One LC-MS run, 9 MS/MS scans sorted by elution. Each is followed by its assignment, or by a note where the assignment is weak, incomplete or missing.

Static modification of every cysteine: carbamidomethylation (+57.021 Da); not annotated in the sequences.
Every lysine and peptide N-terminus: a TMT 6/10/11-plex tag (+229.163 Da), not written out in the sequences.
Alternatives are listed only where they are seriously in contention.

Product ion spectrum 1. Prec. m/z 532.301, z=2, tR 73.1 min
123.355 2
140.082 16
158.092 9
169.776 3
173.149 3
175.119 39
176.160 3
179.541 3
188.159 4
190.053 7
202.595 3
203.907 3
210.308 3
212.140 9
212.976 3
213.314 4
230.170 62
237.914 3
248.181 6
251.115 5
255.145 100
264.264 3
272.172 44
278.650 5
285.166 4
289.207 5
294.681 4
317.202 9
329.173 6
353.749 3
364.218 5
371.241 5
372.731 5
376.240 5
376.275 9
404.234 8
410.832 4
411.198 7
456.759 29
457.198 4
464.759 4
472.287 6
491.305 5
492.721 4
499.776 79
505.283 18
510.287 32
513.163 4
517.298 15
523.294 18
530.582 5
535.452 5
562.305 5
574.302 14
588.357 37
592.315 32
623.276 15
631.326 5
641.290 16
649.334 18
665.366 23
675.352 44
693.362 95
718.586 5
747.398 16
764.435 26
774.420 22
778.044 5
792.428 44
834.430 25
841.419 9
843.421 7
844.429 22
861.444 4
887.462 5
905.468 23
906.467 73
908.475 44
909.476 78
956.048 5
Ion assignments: y1+ 175.119; y2+ 272.172; y3+ 371.241; y4+ 472.287; y7+ 747.398; b1+ 317.202; b2+ 404.234; b3+ 505.283; b4+ 592.315; b5+ 693.362; b6+ 792.428; y1-NH3+ 158.092; y2-NH3+ 255.145; b4-H2O+ 574.302; b5-H2O+ 675.352; b6-H2O+ 774.420; a1+ 289.207; a2+ 376.240; a5+ 665.366; a6+ 764.435; prec-H2O++ 523.294; whole tag 230.170
Sequence: SSTSTVPR
Confidence: firm, 99%
Theoretical neutral mass: 1062.5872 Da
Protein match: Electron transfer flavoprotein-ubiquinone oxidoreductase, mitochondrial (ETFDH, Q16134)
Protein positions: 34-41
Protein's organism: Homo sapiens

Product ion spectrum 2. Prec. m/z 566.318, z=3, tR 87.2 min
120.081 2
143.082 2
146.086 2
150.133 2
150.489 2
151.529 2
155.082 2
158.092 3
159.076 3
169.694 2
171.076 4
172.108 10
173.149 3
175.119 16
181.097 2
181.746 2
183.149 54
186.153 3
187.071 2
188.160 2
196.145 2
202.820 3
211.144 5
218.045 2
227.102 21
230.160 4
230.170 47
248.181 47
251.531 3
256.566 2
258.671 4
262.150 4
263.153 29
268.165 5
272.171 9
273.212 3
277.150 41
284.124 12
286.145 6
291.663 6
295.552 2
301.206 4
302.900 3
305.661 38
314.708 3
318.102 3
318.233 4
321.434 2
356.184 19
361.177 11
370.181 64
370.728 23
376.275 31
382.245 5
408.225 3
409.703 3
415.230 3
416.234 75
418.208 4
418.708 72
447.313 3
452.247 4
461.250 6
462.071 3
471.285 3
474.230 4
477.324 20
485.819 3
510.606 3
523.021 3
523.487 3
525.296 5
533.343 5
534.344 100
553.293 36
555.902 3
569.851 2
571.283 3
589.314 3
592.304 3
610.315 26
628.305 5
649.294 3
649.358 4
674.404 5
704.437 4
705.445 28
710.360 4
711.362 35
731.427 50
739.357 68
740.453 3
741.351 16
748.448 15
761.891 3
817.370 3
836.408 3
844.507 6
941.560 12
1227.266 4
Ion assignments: y1+ 376.275; y2+ 477.324; y3+ 534.344; b1+ 301.206; b2+ 416.234; b3+ 553.293; b3++ 277.150; b4+ 610.315; b4++ 305.661; b5+ 739.357; b5++ 370.181; b6+ 836.408; b6++ 418.708; y2-H2O++ 230.160; y3-H2O++ 258.671; b4-H2O+ 592.304; b5-H2O++ 361.177; b6-H2O++ 409.703; a1+ 273.212; a3+ 525.296; a5+ 711.362; int. GT 159.076; int. PI-CO 183.149; int. GE 187.071; int. PI 211.144; int. EP 227.102; int. PIG 268.165; int. GEP 284.124; whole tag 230.170
Sequence: ADHGEPIGRGTK isolated at M+1
Confidence: good, 90%
Theoretical neutral mass: 1694.9470 Da

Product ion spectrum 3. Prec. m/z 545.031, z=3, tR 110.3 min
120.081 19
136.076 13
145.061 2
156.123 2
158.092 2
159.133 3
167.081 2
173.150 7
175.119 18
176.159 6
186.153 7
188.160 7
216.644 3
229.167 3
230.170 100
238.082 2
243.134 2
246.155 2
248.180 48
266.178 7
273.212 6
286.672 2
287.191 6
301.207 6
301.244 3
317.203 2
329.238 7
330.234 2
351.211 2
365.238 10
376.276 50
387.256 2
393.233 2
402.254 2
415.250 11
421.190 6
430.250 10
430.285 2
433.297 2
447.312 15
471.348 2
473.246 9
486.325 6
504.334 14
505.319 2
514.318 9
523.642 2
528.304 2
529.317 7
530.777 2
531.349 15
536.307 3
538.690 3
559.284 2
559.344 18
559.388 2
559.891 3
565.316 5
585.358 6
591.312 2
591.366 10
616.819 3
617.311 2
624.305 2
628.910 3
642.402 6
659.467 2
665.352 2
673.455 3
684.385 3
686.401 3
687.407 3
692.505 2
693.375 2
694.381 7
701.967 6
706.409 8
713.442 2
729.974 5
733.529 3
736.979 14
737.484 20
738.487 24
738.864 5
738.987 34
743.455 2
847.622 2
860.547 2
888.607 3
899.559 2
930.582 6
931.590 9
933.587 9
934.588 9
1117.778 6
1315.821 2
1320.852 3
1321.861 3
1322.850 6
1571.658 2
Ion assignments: y1+ 376.276; y2+ 733.529; y6+ 1117.778; y6++ 559.388; b1+ 287.191; b2+ 415.250; b3+ 514.318; b4+ 585.358; b5+ 686.401; a2+ 387.256; a3+ 486.325; prec-NH3+++ 538.690; whole tag 230.170; y6++ isotope 559.891; b5+ isotope 687.407
Sequence: GQVATVIKK isolated at M+2
Confidence: fair, 75%

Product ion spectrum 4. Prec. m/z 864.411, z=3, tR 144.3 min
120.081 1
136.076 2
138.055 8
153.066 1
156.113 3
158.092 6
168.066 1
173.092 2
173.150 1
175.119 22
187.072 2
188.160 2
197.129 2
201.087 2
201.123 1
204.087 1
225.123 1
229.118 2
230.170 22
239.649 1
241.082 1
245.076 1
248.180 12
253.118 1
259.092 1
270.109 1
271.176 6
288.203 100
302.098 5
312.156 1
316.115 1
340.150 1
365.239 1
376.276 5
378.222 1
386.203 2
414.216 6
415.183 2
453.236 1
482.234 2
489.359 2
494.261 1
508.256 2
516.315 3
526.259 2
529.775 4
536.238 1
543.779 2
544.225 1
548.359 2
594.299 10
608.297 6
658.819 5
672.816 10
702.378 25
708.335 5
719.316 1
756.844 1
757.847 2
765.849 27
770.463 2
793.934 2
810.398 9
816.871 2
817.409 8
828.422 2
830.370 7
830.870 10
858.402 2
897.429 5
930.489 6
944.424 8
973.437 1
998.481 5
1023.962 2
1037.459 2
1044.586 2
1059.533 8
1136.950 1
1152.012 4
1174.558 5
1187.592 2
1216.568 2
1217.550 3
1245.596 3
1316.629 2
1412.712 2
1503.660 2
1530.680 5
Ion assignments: y1+ 175.119; y2+ 288.203; y4+ 516.315; y6+ 702.378; y7+ 817.409; y8+ 930.489; y9+ 1059.533; y10+ 1174.558; y11+ 1245.596; b4++ 414.216; b6++ 508.256; b7++ 543.779; b8++ 608.297; b9++ 672.816; b10++ 708.335; b11+ 1530.680; b11++ 765.849; b12++ 830.370; b14++ 944.424; b16++ 1037.459; y1-NH3+ 158.092; y2-NH3+ 271.176; y3-NH3+ 386.203; b4-NH3+ 810.398; b5-NH3+ 897.429; b6-NH3+ 998.481; b11-H2O++ 756.844; a1+ 365.239; int. TA 173.092; int. AD 187.072; int. AE 201.087; int. LD-CO 201.123; int. LD 229.118; int. EE-H2O 241.082; int. DE 245.076; int. EE 259.092; int. DGE 302.098; int. EAD 316.115; int. ELDG 415.183; Imm-Y 136.076; whole tag 230.170; b12++ isotope 830.870
Sequence: YYRDSTAEEADELDGEIDLR isolated at M+2
Confidence: firm, 99%
Theoretical neutral mass: 2588.2081 Da
Protein match: TRIO and F-actin-binding protein (TRIOBP, Q9H2D6)
Protein positions: 1821-1840
Protein's organism: Homo sapiens

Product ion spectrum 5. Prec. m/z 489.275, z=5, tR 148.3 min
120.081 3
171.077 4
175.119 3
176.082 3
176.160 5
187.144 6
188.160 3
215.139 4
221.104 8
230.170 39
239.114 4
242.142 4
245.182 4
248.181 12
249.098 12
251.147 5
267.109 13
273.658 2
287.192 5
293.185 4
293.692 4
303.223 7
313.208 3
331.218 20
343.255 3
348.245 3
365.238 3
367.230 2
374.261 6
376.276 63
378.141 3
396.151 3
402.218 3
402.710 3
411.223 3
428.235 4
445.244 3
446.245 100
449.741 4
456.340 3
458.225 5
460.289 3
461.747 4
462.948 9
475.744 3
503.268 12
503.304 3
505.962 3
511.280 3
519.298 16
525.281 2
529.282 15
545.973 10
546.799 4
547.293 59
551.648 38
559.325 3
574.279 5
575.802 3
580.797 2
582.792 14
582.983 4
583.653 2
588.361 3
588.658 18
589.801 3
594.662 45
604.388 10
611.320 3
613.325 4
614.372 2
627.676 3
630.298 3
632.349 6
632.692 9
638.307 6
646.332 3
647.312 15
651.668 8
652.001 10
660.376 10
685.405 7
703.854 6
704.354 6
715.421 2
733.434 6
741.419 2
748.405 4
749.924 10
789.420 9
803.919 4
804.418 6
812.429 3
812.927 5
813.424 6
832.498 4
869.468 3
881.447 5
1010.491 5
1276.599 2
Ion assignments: y1+ 376.276; y2++ 245.182; y3+ 604.388; y4+ 733.434; y5+ 832.498; y7++ 559.325; y9+++ 462.948; y10+++ 505.962; y11+++ 551.648; y12+++ 594.662; b1+ 331.218; b2+ 446.245; b3+ 547.293; b4+ 660.376; b5+ 789.420; b13+++ 613.325; b14+++ 651.668; y3-H2O++ 293.692; y4-H2O+ 715.421; y9-NH3++ 685.405; y10-NH3++ 749.924; b2-H2O+ 428.235; b3-H2O+ 529.282; b8-H2O++ 575.802; a1+ 303.223; a3+ 519.298; int. TL-CO 187.144; int. TL 215.139; int. EH-CO 239.114; int. EH-H2O 249.098; int. EH 267.109; int. RR 313.208; int. EHE-H2O 378.141; int. EHE 396.151; whole tag 230.170; b14+++ isotope 652.001
Sequence: TDTLEHELRREVEDLK isolated at M+1
Confidence: firm, 99%
Theoretical neutral mass: 2440.3327 Da
Protein match: Tax1-binding protein 1 (TAX1BP1, Q86VP1)
Protein positions: 424-439
Protein's organism: Homo sapiens

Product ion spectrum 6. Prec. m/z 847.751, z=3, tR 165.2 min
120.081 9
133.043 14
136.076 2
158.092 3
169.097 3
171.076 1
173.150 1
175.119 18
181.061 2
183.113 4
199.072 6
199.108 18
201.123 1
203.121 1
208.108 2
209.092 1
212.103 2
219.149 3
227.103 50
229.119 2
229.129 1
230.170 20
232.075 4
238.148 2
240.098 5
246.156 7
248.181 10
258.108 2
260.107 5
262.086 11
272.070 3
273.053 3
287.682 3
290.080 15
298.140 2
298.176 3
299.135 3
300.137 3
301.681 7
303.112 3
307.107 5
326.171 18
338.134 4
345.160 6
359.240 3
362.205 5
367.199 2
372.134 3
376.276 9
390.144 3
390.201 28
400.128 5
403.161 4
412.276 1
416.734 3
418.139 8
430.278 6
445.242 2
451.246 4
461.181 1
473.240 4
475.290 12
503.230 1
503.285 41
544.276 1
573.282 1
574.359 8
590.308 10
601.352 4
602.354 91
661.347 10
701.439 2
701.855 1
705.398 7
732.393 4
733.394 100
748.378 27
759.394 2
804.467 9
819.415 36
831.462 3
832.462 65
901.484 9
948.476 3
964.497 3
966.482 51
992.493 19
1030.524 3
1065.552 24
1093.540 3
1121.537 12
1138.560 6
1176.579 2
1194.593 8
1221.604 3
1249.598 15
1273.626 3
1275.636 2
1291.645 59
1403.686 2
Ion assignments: y1+ 175.119; y2+ 246.156; y3+ 359.240; y4+ 430.278; y5+ 590.308; y6+ 661.347; y7+ 748.378; y8+ 819.415; y9+ 966.482; y10+ 1065.552; y11+ 1194.593; y12+ 1291.645; b1+ 390.201; b2+ 503.285; b3+ 602.354; b4+ 733.394; b5+ 832.462; b6+ 992.493; b7+ 1121.537; b8+ 1249.598; y1-NH3+ 158.092; y2-NH3+ 229.129; y5-NH3+ 573.282; y9-H2O+ 948.476; y11-H2O+ 1176.579; y12-H2O+ 1273.626; a1+ 362.205; a2+ 475.290; a3+ 574.359; a4+ 705.398; a5+ 804.467; a6+ 964.497; a7+ 1093.540; a8+ 1221.604; int. PE-CO 199.108; int. EV-CO 201.123; int. PE-H2O 209.092; int. PE 227.103; int. EV 229.119; int. AC 232.075; int. EQ-H2O 240.098; int. EQ 258.108; int. VC 260.107; int. CE-CO 262.086; int. CE-H2O 272.070; int. CE 290.080; int. ACA 303.112; int. PEV 326.171; int. CAL 345.160; int. ASAC 390.144; int. CEQ-H2O 400.128; int. CEQ 418.139; int. PEVF 473.240; int. PEVFA 544.276; Imm-F 120.081; Imm-C(cam) 133.043; whole tag 230.170
Sequence: CIVMVCEQPEVFASACALAR isolated at M+1
Confidence: firm, 99%
Theoretical neutral mass: 2539.2258 Da
Protein match: Probable aminopeptidase NPEPL1 (NPEPL1, Q8NDH3)
Protein positions: 110-129
Protein's organism: Homo sapiens

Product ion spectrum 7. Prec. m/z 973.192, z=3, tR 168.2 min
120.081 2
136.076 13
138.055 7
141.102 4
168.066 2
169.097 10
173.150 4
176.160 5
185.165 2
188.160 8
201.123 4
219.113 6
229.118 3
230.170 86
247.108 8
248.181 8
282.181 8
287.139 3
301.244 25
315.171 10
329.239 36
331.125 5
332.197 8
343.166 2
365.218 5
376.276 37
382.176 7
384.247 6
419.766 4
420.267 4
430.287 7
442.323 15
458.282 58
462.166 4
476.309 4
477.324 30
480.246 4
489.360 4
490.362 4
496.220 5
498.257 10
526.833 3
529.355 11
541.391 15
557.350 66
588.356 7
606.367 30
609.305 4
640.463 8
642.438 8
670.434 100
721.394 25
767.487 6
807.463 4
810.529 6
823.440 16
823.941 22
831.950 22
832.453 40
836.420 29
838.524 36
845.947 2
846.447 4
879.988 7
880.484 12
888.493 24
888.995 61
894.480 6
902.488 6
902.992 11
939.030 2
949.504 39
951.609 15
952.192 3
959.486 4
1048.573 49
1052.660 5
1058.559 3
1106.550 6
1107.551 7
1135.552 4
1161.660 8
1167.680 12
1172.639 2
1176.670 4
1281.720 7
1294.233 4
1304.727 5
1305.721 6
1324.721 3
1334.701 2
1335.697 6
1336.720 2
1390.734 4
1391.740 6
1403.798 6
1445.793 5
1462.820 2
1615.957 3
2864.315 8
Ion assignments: y1+ 376.276; y2+ 477.324; y3+ 606.367; y4+ 721.394; y5+ 836.420; y6+ 949.504; y7+ 1048.573; y8+ 1161.660; y9+ 1324.721; b1+ 329.239; b2+ 458.282; b3+ 557.350; b4+ 670.434; b5+ 767.487; b6+ 838.524; b7+ 951.609; b8+ 1052.660; b9+ 1167.680; b10+ 1281.720; y3-H2O+ 588.356; a1+ 301.244; a2+ 430.287; a3+ 529.355; a4+ 642.438; a6+ 810.529; int. PA-CO 141.102; int. PA 169.097; int. EV-CO 201.123; int. EV 229.118; int. LPA 282.181; int. TDN 331.125; int. PALTD 498.257; Imm-Y 136.076; whole tag 230.170
Sequence: VEVLPALTDNYM[Oxidation]YLVIDDETK isolated at M+2
Confidence: good, 90%
Theoretical neutral mass: 2914.5291 Da
Protein match: Hydroxyacylglutathione hydrolase, mitochondrial (HAGH, Q16775)
Protein positions: 51-71
Protein's organism: Homo sapiens

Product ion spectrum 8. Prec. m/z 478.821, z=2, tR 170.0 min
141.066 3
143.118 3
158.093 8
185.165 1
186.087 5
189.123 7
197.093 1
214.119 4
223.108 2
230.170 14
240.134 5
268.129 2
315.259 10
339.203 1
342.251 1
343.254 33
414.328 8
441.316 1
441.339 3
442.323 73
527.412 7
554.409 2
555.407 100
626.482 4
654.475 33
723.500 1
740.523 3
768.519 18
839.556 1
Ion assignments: y2+ 189.123; b1+ 343.254; b2+ 442.323; b3+ 555.407; b4+ 654.475; b5+ 768.519; b6+ 839.556; a1+ 315.259; a2+ 414.328; a3+ 527.412; a4+ 626.482; a5+ 740.523; int. NA-CO 158.093; int. NA 186.087; int. VN 214.119; whole tag 230.170
Sequence: LVLVNAV
Confidence: firm, 99%
Theoretical neutral mass: 955.6269 Da

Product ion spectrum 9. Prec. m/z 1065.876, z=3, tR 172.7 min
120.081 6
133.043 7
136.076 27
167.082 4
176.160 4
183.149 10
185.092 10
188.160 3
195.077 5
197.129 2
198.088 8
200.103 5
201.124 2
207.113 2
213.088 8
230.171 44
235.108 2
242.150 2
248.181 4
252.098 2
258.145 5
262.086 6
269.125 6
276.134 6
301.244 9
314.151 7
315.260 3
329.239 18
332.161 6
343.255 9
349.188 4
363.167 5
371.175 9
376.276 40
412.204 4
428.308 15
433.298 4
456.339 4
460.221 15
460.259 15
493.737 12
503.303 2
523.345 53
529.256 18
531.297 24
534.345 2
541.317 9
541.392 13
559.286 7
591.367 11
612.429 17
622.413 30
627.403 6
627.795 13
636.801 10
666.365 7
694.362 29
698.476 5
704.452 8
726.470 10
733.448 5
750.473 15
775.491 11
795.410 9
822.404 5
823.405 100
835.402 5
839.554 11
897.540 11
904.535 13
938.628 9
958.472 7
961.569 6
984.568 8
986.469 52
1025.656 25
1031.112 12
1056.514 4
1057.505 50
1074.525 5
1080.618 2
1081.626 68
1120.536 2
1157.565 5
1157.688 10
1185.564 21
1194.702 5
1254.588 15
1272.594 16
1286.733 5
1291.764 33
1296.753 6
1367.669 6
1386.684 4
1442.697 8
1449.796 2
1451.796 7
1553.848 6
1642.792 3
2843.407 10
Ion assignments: y1+ 376.276; y2+ 523.345; y3+ 622.413; y4+ 750.473; y5+ 897.540; y6+ 984.568; y7+ 1081.626; y7++ 541.317; y8+ 1194.702; y9+ 1291.764; y10+ 1451.796; b2+ 460.259; b3+ 531.297; b4+ 694.362; b5+ 823.405; b6+ 986.469; b7+ 1057.505; b8+ 1185.564; b9+ 1272.594; b11+ 1442.697; b13+ 1642.792; y4-NH3+ 733.448; b9-H2O+ 1254.588; b10-H2O+ 1367.669; a3+ 503.303; a4+ 666.365; a5+ 795.410; a6+ 958.472; a8+ 1157.565; int. PS-H2O 167.082; int. PS 185.092; int. AQ 200.103; int. SL 201.124; int. AY-CO 207.113; int. AY 235.108; int. LGA 242.150; int. SLG 258.145; int. TC 262.086; int. FQ 276.134; int. PSF-H2O 314.151; int. PSF 332.161; int. YAQ 363.167; int. CPL 371.175; int. PSFQ 460.221; int. PSFQV 559.286; Imm-F 120.081; Imm-C(cam) 133.043; Imm-Y 136.076; whole tag 230.171
Sequence: TEAYEYAQSLGAETCPLPSFQVFK isolated at M+1
Confidence: firm, 99%
Theoretical neutral mass: 3193.6047 Da
Protein match: Protein transport protein Sec16A (SEC16A, O15027)
Protein positions: 1783-1806
Protein's organism: Homo sapiens

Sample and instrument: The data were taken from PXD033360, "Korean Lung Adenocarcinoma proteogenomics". Derived from Homo sapiens. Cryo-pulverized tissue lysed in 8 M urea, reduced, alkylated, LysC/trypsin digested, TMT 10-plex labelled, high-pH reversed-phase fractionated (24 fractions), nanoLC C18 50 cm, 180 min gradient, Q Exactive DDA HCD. The sample was digested using trypsin. Spectra were acquired by HCD fragmentation; the instrument was Q Exactive.